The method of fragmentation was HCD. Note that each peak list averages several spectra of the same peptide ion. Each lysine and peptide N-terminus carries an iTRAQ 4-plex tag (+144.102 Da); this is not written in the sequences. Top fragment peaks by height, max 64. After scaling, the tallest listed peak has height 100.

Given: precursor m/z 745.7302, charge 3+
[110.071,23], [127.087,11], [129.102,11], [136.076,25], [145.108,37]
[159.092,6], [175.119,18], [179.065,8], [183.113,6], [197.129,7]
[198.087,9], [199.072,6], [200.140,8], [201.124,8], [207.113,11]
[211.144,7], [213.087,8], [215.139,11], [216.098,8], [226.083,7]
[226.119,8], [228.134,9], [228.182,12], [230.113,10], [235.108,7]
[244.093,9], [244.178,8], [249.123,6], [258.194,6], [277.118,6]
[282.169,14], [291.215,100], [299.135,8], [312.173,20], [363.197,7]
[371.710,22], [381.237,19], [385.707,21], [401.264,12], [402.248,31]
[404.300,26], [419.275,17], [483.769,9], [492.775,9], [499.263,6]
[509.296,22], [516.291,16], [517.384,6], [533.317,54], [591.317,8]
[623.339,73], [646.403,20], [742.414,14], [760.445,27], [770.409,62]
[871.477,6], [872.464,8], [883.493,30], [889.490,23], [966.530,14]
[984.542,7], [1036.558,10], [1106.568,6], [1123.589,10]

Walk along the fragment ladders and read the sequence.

Charge 3+ and m/z 745.7302 put the neutral mass of the precursor at 2234.169 Da.

Stepping through the y ions from the C-terminus, beginning from water plus a proton (19.018):
y1 291.215: +272.197 = K(+144.10)
y2 419.275: +128.060 = Q
y3 533.317: +114.042 = N
y4 646.403: +113.086 = L/I
y5 760.445: +114.042 = N
y6 889.490: +129.045 = E
y7 1036.558: +147.068 = F
y8 1123.589: +87.031 = S
Last y -> MH+ (whole peptide): 1111.59 = a gap, not read here

Starting from a proton (1.007), the b series reads from the N-terminus:
b1 282.169: +281.162 = H with the terminal +144.10
b2 381.237: +99.068 = V
b3 509.296: +128.059 = Q
b4 623.339: +114.043 = N
b5 770.409: +147.070 = F
b6 883.493: +113.084 = L/I
b7 984.542: +101.049 = T

b 984.542 plus y 1123.589 differs from the neutral mass plus two protons by 128.05 = Q

The match is the peptide HVQNFLTQSFENLNQK. Its calculated mass is 2234.169 Da. The ladders do not distinguish L from I.

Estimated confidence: almost certain
Ion assignments:
mz,ion
110.07,immonium H
145.11,tag ion
197.13,internal-LT-H2O
198.09,internal-QS-H2O
200.14,internal-VQ-CO
207.11,internal-SF-CO
215.14,internal-LT
216.10,internal-QS
226.08,internal-EN-H2O
228.13,internal-VQ
230.11,internal-TQ
235.11,internal-SF
244.09,internal-EN
249.12,internal-FE-CO
277.12,internal-FE
282.17,b1
291.22,y1
312.17,b4²⁺
381.24,b2
385.71,b5²⁺
401.26,y2-H2O
402.25,y2-NH3
419.28,y2
483.77,b7-H2O²⁺
492.78,b7²⁺
509.30,b3
516.29,y3-NH3
533.32,y3
591.32,b9-H2O²⁺
623.34,b4
646.40,y4
742.41,a5
760.45,y5
770.41,b5
871.48,y6-H2O
872.46,y6-NH3
883.49,b6
889.49,y6
966.53,b7-H2O
984.54,b7
1036.56,y7
1106.57,y8-NH3
1123.59,y8